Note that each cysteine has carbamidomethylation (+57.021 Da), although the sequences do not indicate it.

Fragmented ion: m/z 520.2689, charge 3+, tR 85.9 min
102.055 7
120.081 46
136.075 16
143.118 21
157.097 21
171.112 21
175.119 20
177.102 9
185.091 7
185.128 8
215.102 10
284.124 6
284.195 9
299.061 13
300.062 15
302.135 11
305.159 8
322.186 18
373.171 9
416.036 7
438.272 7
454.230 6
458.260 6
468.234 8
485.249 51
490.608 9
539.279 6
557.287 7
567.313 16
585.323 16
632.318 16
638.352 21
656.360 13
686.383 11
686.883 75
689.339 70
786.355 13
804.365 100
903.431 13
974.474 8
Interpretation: VALATEAVDGFYFR
Match probability: 99%
Mods: none; Molecular formula: C73H107N17O21; Calculated monoisotopic mass: 1557.7827 Da; Error: +1.4 ppm; Share of listed intensity explained: 73%; Bond coverage: 10 of 13; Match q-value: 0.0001; Protein's organism: Marchantia polymorpha
What each peak is: 102.055: Imm-E, 120.081: Imm-F, 136.075: Imm-Y, 143.118: a2, 171.112: b2, 175.119: y1, 185.128: internal AL, 215.102: internal VD, 284.124: internal ATE-H2O, 284.195: b3, 302.135: internal ATE, 305.159: y2-NH3, 322.186: y2, 373.171: internal ATEA, 438.272: b5-H2O, 485.249: y3, 567.313: b6-H2O, 585.323: b6, 632.318: y4, 638.352: b7-H2O, 656.360: b7, 689.339: y5, 786.355: y6-H2O, 804.365: y6, 903.431: y7, 974.474: y8

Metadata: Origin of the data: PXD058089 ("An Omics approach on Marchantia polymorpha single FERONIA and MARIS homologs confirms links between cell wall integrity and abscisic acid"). In terms of species, the sample is from Marchantia polymorpha. The peptides come from proteins digested with trypsin. The peptide ions were fragmented by HCD; the mass spectrometer was Q Exactive Plus.